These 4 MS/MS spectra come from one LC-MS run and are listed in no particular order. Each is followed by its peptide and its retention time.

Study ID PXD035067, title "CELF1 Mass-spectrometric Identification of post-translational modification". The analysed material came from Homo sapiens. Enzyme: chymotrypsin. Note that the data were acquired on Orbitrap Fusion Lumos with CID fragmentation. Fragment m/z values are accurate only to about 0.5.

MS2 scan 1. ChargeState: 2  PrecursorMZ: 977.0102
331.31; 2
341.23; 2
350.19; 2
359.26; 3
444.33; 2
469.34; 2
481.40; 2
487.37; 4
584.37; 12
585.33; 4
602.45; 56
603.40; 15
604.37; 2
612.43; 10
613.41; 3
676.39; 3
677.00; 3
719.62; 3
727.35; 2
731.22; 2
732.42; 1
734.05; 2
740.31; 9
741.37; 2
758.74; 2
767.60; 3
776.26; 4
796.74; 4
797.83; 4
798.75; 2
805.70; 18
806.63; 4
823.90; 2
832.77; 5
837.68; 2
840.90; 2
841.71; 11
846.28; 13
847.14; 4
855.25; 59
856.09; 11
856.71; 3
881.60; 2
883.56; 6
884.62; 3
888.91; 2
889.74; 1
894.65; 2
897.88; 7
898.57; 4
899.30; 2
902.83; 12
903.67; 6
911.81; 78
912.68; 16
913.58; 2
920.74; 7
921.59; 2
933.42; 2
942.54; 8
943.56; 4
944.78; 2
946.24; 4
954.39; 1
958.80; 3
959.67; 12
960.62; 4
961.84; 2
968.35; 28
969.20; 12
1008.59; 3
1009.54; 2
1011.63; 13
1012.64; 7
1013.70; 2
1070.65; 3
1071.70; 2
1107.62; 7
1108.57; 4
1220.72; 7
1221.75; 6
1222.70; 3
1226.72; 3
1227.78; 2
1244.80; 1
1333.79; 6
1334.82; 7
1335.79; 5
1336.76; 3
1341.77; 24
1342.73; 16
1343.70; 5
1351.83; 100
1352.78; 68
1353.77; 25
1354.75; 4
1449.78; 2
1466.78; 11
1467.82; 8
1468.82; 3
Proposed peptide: SALSKDPNEKRDHMVLL
Certainty: high
Assigned peaks:
b4: 359.26
b5: 487.37
b6-H2O: 584.37
b6: 602.45
b6 iso1: 603.40
y5: 612.43
y5 iso1: 613.41
y11++: 676.39
b14++: 805.70
y14++: 841.71
b15++: 855.25
y7: 883.56
y7 iso1: 884.62
b16++: 911.81
b9: 942.54
b9 iso1: 943.56
parent-H2O++: 968.35
y8: 1011.63
y8 iso1: 1012.64
b10: 1070.65
b10 iso1: 1071.70
b11: 1226.72
b11 iso1: 1227.78
y11-H2O: 1333.79
y11-NH3: 1334.82
y11-NH3 iso1: 1335.79
b12: 1341.77
b12 iso1: 1342.73
y11: 1351.83
y11 iso1: 1352.78
y12: 1466.78
y12 iso1: 1467.82
Recorded at 17.2 min

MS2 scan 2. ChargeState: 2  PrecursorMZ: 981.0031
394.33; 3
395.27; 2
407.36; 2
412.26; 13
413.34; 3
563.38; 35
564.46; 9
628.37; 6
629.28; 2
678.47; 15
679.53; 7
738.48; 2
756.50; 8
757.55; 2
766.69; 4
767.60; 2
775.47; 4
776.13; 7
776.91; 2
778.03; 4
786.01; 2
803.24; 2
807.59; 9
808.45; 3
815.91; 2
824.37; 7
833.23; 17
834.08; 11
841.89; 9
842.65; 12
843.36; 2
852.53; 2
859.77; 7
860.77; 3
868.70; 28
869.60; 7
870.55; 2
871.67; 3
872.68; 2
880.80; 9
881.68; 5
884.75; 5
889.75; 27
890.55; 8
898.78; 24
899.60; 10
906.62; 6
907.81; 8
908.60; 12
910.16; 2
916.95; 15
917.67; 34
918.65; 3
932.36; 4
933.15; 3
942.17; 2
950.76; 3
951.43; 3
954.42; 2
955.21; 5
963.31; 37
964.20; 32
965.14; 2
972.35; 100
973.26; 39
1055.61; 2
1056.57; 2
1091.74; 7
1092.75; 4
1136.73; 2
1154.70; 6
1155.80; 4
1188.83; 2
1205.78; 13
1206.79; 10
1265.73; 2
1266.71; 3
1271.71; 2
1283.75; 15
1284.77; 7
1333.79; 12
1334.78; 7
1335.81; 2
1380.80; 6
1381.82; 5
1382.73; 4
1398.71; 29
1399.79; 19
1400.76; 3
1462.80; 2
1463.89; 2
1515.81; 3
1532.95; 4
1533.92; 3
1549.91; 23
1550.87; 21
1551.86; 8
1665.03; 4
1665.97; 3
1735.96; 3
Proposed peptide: KPADSEKNNAVEDRKLF
Certainty: high
Assigned peaks:
b4-H2O: 394.33
b4-NH3: 395.27
y3: 407.36
b4: 412.26
b4 iso1: 413.34
y4: 563.38
y4 iso1: 564.46
b6: 628.37
b6 iso1: 629.28
y5: 678.47
y5 iso1: 679.53
b7-H2O: 738.48
b7: 756.50
b7 iso1: 757.55
y13++: 775.47
y6: 807.59
y6 iso1: 808.45
y14++ or b15-H2O++: 833.23
b15++: 841.89
b8-H2O: 852.53
y15++: 868.70
b16++: 898.78
y7: 906.62
y16++: 916.95
parent-H2O++: 972.35
b10: 1055.61
y9: 1091.74
y9 iso1: 1092.75
b11: 1154.70
b11 iso1: 1155.80
y10: 1205.78
y10 iso1: 1206.79
b12-H2O: 1265.73
b12-NH3: 1266.71
b12: 1283.75
b12 iso1: 1284.77
y11: 1333.79
y11 iso1: 1334.78
b13-H2O: 1380.80
b13: 1398.71
b13 iso1: 1399.79
y12: 1462.80
y12 iso1: 1463.89
y13: 1549.91
y13 iso1: 1550.87
y15: 1735.96
Recorded at 13.0 min

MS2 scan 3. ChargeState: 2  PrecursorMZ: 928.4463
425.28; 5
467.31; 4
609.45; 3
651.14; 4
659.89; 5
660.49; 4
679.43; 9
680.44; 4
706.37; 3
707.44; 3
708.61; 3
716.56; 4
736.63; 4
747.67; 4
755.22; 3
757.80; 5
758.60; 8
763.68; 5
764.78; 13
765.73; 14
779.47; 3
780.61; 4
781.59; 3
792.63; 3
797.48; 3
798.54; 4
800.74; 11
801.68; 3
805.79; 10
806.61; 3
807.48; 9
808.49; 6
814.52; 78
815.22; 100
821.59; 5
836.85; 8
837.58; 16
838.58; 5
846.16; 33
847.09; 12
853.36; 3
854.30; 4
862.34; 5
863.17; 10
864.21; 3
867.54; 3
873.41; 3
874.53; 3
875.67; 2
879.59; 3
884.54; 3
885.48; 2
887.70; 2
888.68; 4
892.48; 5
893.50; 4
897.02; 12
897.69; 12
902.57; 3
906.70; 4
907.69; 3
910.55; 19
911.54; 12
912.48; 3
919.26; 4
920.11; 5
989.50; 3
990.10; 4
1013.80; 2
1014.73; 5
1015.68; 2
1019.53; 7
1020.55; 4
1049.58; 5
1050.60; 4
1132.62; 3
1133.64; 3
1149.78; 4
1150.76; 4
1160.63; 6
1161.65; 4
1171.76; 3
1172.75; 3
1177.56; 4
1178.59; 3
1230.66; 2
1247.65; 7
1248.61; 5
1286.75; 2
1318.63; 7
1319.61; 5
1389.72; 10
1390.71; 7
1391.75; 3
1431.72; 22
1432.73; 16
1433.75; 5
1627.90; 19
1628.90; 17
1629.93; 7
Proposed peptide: TLDHPDQPDLDAIKMF
Certainty: high
Assigned peaks:
y3: 425.28
b4: 467.31
y5: 609.45
b6: 679.43
b6 iso1: 680.44
y6-NH3: 707.44
a7: 779.47
b7: 807.48
b7 iso1: 808.49
y7: 837.58
y7 iso1: 838.58
b15++: 846.16
b9: 1019.53
b9 iso1: 1020.55
y9: 1049.58
y9 iso1: 1050.60
b10: 1132.62
b10 iso1: 1133.64
y10-NH3: 1160.63
y10-NH3 iso1: 1161.65
b11-NH3: 1230.66
b11: 1247.65
b11 iso1: 1248.61
b12: 1318.63
b12 iso1: 1319.61
y12: 1389.72
y12 iso1: 1390.71
b13: 1431.72
b13 iso1: 1432.73
Recorded at 36.1 min

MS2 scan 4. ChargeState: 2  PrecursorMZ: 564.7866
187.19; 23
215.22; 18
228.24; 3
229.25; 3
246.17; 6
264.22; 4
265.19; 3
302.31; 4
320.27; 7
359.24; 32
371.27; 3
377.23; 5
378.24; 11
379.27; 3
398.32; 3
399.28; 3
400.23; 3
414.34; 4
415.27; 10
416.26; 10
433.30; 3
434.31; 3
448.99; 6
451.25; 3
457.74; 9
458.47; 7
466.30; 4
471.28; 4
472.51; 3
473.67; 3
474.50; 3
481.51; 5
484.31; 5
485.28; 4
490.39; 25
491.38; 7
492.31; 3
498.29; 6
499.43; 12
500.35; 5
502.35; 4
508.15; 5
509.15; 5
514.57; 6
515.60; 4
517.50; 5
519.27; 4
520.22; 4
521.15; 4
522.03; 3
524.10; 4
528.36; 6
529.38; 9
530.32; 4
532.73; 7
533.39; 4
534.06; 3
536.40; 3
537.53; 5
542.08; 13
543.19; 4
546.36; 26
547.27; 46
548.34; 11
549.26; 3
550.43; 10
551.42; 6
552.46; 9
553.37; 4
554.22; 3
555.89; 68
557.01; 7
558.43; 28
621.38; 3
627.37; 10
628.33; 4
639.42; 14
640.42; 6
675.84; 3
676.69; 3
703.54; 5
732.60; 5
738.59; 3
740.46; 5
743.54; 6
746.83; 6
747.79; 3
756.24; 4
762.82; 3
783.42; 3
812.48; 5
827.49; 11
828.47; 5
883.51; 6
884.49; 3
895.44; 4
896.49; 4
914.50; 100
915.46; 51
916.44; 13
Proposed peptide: TLSSLHPM(+15.99)GGL
Certainty: high
Assigned peaks:
a2: 187.19
b2: 215.22
y3-H2O: 228.24
y3: 246.17
b3: 302.31
b4-H2O: 371.27
y9++: 457.74
b5-H2O: 484.31
y5: 490.39
y5 iso1: 491.38
b10++: 499.43
b5: 502.35
parent-H2O++: 555.89
b6-H2O: 621.38
y6: 627.37
y6 iso1: 628.33
b6: 639.42
b6 iso1: 640.42
y7: 740.46
y8: 827.49
y8 iso1: 828.47
b8: 883.51
b8 iso1: 884.49
y9-H2O: 896.49
y9: 914.50
y9 iso1: 915.46
Recorded at 20.6 min